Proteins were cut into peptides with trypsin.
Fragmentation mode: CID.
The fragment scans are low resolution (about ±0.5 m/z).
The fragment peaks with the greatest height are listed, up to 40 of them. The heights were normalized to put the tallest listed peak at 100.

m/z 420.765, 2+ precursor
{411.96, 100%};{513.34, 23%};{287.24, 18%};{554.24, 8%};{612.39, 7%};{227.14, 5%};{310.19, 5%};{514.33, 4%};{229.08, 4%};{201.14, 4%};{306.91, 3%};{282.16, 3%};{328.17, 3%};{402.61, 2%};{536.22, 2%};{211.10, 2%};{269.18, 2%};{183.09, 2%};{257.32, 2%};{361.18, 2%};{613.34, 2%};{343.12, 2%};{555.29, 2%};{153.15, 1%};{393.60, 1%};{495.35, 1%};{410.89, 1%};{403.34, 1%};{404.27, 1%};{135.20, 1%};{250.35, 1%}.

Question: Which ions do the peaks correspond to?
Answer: parent-H2O^2 at 411.96 | y4 at 513.34 | y2 at 287.24 | b5 at 554.24 | y5 at 612.39 | b3-H2O at 310.19 | y4 13C at 514.33 | b2 at 229.08 | a2 at 201.14 | y5^2 at 306.91 | b3 at 328.17 | b5-H2O at 536.22 | b2-H2O at 211.10 | y2-H2O at 269.18 | y5 13C at 613.34 | b5 13C at 555.29 | y1 at 153.15

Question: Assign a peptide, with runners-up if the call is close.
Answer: EVVPEK[Label:13C(6)]K[Label:13C(6)]
ID confidence: very strong, 98%

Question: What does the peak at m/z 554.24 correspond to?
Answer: Ion b5 is the peak at m/z 554.24: the first 5 residues (EVVPE), charge 1+.

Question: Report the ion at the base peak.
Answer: The ion observed at m/z 411.96 is parent-H2O^2. It represents the whole peptide after loss of water.

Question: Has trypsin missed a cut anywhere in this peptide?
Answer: It has none.

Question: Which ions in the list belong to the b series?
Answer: b2, b3 and b5.